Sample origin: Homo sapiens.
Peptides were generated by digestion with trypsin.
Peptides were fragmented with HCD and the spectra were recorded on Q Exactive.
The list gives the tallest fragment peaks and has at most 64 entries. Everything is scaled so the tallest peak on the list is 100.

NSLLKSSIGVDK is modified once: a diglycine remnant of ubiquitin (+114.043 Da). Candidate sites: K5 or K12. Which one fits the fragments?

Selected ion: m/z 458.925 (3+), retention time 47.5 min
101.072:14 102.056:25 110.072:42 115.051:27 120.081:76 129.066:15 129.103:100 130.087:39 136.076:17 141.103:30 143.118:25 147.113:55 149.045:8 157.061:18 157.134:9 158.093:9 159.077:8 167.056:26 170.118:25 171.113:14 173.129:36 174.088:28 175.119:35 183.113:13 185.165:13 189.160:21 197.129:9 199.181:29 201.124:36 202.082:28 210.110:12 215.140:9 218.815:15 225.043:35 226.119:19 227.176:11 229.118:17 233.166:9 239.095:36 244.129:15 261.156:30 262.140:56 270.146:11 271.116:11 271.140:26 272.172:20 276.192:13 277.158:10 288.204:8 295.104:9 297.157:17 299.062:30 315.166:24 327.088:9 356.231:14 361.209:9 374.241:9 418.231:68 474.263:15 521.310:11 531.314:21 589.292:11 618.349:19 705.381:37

Checked against y1 at 147.113, y2 at 262.140 and y4 at 418.231: K5 fits, no fit for K12. K5 is the site: NSLLK[GG]SSIGVDK.

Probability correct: 99%
Interpreted peaks:
129.103: y1-H2O
130.087: y1-NH3
147.113: y1
174.088: a2
202.082: b2
244.129: y2-H2O
262.140: y2
297.157: b3-H2O
315.166: b3
361.209: y3
418.231: y4
474.263: y8 2+
531.314: y5
618.349: y6
705.381: y7